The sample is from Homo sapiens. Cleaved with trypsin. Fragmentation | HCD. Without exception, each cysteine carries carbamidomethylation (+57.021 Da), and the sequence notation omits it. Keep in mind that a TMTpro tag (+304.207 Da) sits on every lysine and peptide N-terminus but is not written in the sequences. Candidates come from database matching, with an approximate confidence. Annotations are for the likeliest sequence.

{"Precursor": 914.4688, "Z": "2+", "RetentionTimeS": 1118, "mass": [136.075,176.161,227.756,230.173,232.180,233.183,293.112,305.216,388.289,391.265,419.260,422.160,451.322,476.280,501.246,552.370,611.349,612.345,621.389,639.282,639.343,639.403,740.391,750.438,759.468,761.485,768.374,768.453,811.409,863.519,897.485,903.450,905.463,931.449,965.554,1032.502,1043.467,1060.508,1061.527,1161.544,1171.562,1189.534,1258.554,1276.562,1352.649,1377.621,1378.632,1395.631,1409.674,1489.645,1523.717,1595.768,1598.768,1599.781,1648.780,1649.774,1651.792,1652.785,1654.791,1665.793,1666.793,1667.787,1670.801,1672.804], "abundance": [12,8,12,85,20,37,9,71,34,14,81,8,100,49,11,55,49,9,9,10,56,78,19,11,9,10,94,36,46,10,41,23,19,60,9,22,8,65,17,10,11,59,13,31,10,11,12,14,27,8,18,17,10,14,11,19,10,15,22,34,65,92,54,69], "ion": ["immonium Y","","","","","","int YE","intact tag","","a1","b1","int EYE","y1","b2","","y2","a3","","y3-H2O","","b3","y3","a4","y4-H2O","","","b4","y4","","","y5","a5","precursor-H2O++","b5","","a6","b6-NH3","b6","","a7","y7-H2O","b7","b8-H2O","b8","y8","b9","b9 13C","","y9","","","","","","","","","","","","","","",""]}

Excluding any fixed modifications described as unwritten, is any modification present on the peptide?
Nope.

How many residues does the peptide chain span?
The peptide is 10 residues long.

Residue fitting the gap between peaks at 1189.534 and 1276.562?
That is a gap of 87.028, so it matches serine (S) (residue mass 87.032).

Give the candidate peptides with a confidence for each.
1) NGYEYEESTK [almost certain, 99%]